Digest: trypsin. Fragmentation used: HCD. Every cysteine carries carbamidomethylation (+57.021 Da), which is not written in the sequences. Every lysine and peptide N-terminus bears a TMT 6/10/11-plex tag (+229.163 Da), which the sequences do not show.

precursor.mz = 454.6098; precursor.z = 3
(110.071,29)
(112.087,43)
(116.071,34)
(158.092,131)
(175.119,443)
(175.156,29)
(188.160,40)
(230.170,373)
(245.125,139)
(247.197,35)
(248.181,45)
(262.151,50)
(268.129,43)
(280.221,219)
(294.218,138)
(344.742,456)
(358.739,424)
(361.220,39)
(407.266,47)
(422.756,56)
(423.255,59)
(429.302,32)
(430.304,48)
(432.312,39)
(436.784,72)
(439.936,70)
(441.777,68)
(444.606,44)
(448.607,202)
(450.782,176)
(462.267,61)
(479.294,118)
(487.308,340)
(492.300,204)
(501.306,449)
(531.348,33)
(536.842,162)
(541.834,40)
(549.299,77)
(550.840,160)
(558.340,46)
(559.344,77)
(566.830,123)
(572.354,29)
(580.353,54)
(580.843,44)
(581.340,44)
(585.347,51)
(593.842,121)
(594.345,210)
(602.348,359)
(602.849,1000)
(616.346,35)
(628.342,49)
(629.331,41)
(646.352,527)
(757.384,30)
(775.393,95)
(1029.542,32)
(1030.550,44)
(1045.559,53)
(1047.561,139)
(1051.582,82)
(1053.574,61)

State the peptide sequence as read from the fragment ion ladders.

A precursor at m/z 454.6098 with charge 3+ means a neutral mass of 1360.808 Da.

y ladder from the C-terminus, baseline water + proton = 19.018:
y1 175.119: +156.101 = R
y2 262.151: +87.032 = S
y3 361.220: +99.069 = V
y4 462.267: +101.047 = T
y5 549.299: +87.032 = S
y6 646.352: +97.053 = P
y7 775.393: +129.041 = E
From the final y ion to the full peptide (MH+): 586.42 = K(+229.16) with the terminal +229.16

The matched sequence, KEPSTVSR, has a theoretical mass of 1360.808 Da.

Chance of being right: 0.99
Assigned peaks: 112.087 imm. R-NH3, 158.092 y1-NH3, 175.119 y1, 230.170 cleaved tag, 245.125 y2-NH3, 262.151 y2, 294.218 b1²⁺, 358.739 b2²⁺, 361.220 y3, 407.266 b3²⁺, 441.777 b4-H2O²⁺, 448.607 precursor-H2O³⁺, 450.782 b4²⁺, 462.267 y4, 492.300 b5-H2O²⁺, 501.306 b5²⁺, 541.834 b6-H2O²⁺, 549.299 y5, 550.840 b6²⁺, 585.347 b7-H2O²⁺, 628.342 y6-H2O, 629.331 y6-NH3, 646.352 y6, 757.384 y7-H2O, 775.393 y7